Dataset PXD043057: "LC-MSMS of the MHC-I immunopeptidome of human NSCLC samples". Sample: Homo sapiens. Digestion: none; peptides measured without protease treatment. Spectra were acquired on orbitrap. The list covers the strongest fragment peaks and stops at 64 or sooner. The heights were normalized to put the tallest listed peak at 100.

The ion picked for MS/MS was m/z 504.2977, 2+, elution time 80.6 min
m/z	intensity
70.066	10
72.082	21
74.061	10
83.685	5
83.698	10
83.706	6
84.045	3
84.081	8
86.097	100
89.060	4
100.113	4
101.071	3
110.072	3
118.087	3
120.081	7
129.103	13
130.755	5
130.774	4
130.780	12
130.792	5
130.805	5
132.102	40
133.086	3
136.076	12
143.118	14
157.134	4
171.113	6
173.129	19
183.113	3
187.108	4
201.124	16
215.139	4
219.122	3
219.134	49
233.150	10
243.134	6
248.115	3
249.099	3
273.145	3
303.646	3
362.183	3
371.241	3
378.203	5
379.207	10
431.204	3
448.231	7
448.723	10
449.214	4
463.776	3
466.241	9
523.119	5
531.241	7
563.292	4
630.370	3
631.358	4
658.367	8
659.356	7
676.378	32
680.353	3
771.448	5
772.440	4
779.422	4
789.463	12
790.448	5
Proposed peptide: QHLSPLLSL
Certainty: very strong
Runners-up: none
Matched intensity: 56%
Bonds covered: 6 of 8
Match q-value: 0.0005
Protein's organism: Homo sapiens
Neutral mass: 1006.581 Da
Fragment matches:
mz,ion
70.066,imm(P)
84.045,imm(Q-NH3)
86.097,imm(L/I)
101.071,a1
110.072,imm(H)
132.102,y1
201.124,y2-H2O
219.134,y2
248.115,b2-H2O
249.099,b2-NH3
273.145,b5-H2O(2+)
362.183,b3-NH3
379.207,b3
448.231,b4-H2O
449.214,b4-NH3
466.241,b4
563.292,b5
658.367,b6-H2O
659.356,b6-NH3
676.378,b6
771.448,b7-H2O
772.440,b7-NH3
789.463,b7